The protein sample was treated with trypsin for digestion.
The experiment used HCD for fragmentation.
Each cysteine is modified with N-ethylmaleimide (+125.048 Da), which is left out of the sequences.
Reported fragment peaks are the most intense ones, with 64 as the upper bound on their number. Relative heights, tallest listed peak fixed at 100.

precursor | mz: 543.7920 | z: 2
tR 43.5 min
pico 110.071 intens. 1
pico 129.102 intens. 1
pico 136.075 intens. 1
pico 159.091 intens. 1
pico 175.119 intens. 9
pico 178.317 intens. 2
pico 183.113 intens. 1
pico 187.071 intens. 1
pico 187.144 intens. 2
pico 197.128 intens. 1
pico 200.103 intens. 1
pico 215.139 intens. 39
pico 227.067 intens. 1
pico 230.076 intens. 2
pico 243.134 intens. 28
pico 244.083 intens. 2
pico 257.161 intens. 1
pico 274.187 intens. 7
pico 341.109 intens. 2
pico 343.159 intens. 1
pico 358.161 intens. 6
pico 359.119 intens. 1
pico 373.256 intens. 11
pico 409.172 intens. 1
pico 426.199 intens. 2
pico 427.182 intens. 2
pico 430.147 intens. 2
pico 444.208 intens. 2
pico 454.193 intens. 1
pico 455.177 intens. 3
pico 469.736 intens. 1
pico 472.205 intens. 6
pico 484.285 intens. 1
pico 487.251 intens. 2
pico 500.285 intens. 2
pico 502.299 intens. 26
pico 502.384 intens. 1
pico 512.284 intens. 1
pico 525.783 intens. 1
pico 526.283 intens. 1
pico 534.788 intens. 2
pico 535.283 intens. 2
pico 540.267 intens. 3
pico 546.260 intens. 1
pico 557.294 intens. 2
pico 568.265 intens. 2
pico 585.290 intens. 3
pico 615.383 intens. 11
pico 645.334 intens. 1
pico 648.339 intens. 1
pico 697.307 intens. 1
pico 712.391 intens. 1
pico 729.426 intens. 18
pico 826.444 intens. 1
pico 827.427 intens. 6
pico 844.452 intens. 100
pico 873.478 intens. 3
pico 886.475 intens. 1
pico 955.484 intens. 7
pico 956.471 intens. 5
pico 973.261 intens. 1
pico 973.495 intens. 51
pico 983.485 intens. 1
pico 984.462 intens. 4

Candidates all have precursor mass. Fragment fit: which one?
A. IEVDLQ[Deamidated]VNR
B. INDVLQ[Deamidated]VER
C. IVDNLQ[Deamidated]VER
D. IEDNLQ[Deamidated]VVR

D, that is, IEDNLQ[Deamidated]VVR. How many b and y ions match? 5 for A, 4 for B, 3 for C and 13 for D.

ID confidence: 99%
Explained peaks:
  175.119 y1
  215.139 a2
  230.076 DN internal
  243.134 b2
  257.161 y2-17
  274.187 y2
  341.109 EDN-18 internal
  343.159 DNL internal
  358.161 b3
  359.119 EDN internal
  373.256 y3
  444.208 a4
  454.193 b4-18
  455.177 b4-17
  472.205 b4
  484.285 y4-18
  487.251 y8^2+
  502.299 y4
  534.788 precursor-18^2+
  535.283 precursor-17^2+
  557.294 a5
  568.265 b5-17
  585.290 b5
  615.383 y5
  697.307 b6-17
  729.426 y6
  826.444 y7-18
  827.427 y7-17
  844.452 y7
  955.484 y8-18
  956.471 y8-17
  973.495 y8